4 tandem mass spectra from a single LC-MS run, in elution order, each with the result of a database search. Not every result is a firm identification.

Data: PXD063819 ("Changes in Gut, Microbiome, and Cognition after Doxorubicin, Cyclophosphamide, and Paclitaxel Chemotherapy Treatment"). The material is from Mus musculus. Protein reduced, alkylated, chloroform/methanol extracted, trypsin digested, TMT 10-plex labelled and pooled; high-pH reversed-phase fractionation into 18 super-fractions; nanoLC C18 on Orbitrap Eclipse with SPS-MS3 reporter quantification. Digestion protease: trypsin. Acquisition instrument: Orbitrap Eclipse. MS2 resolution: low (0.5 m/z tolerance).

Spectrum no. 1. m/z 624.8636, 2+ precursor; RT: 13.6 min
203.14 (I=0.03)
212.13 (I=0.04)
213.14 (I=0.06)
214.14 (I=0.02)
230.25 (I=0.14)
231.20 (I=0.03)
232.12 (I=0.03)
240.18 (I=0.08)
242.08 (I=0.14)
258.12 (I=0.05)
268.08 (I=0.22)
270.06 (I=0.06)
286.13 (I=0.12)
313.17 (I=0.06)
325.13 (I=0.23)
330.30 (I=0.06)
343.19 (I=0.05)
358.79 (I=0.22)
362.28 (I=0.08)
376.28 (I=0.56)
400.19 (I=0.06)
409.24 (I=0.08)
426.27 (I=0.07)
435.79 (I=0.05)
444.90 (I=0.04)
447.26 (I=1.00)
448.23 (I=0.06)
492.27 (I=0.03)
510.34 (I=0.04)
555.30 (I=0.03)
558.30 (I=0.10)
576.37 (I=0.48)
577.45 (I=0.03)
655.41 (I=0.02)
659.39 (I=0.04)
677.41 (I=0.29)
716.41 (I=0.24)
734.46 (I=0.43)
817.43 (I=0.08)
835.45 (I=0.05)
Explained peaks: none made
Possible peptides: not identified

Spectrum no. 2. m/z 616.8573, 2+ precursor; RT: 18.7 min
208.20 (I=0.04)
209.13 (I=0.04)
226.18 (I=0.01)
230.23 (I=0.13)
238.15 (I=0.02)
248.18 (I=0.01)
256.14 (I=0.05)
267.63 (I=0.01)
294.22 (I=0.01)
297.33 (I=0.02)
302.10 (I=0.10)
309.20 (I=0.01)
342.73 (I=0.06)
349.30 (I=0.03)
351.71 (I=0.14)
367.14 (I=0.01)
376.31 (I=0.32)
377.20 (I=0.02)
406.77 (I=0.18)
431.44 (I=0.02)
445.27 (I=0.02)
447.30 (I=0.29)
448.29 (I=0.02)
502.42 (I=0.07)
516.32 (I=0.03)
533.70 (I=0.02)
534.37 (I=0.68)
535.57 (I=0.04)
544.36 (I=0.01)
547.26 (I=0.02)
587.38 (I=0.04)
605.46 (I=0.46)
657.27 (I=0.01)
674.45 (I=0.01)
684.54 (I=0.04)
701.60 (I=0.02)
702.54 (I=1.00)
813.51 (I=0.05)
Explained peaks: 376.31: y1, 447.30: y2, 516.32: b4, 813.51: y5-NH3, 377.20: y1 isotope, 448.29: y2 isotope
Possible peptides: {"(ac)-M(ox)GRLRNAK(tmt)": 0.45}

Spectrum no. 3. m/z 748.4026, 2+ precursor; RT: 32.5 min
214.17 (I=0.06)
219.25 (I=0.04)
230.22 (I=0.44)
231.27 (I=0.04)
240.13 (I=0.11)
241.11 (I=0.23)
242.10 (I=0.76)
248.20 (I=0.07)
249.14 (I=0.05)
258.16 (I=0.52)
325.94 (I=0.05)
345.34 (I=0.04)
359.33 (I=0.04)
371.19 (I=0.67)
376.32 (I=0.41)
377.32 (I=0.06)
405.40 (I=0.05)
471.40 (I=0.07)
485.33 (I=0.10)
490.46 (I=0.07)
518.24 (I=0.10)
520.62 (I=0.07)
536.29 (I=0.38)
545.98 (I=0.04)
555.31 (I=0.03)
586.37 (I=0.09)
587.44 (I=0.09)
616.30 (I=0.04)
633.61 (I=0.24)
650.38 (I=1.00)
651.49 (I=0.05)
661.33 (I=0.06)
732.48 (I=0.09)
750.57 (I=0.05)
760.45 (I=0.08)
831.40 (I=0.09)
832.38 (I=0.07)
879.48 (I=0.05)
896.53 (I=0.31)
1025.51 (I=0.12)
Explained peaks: none made
Possible peptides: none found

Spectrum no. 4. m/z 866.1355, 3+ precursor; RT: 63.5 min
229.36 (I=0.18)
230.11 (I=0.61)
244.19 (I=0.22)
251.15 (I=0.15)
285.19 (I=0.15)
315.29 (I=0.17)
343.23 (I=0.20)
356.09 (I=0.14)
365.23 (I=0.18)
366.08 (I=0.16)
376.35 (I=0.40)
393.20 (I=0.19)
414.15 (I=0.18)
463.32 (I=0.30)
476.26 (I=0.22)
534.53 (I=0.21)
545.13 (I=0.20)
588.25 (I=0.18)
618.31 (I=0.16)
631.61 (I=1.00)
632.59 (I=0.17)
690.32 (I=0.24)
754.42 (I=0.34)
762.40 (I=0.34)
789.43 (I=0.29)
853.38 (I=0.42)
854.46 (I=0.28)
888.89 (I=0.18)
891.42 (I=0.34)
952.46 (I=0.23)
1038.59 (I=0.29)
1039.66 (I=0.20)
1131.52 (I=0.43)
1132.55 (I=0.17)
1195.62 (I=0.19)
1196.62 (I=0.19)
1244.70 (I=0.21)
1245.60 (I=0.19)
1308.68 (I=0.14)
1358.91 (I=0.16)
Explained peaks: 376.35: y1, 463.32: y2, 534.53: y3, 631.61: y4, 762.40: y5, 891.42: y6, 1038.59: y7, 588.25: y8++, 393.20: b1, 754.42: b4, 952.46: b6, 1195.62: b8, 1308.68: b9, 365.23: a1, 853.38: b5 or b12++, 632.59: y4 isotope, 1039.66: y7 isotope
Possible peptides: {"(tmt)-YM(ox)LTVVQDILHFEMPASK(tmt)": 0.99}
Explained intensity: 50%
Backbone bonds with an ion: 13 of 17
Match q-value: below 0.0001
From protein: Microsomal triglyceride transfer protein large subunit (Mttp, O08601)
Position in protein: 573-590
Organism: Mus musculus